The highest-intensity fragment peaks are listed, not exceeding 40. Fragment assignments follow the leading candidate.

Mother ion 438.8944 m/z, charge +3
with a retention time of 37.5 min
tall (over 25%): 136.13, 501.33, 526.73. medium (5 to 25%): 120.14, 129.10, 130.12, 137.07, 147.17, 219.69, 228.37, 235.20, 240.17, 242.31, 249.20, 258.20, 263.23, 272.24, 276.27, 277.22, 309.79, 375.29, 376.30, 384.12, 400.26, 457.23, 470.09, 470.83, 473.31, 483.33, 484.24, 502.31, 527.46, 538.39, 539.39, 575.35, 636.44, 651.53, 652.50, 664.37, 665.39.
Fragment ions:
129.10	a1 or y1-H2O
136.13	imm Y
147.17	y1
258.20	y2-H2O
272.24	b2
276.27	y2
375.29	y3
376.30	y3 13C
400.26	b3
470.83	b7++
473.31	a4
483.33	b4-H2O
501.33	b4
502.31	b4 13C
538.39	y4
539.39	y4 13C
651.53	y5
652.50	y5 13C
664.37	b5
665.39	b5 13C
Ranked matches:
* RDQTYLYVEK (99%)
Mods: none | Molecular formula: C59H91N15O19 | Calculated monoisotopic mass: 1313.6616 Da | Backbone bonds with an ion: 8 of 9 | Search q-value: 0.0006 | Measured neutral mass: 1313.661 Da

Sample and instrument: Cleaved with trypsin. The mass spectrometer used was Orbitrap Fusion, with HCD as the fragmentation method. Low-resolution MS/MS; allow 0.5 m/z on fragment masses.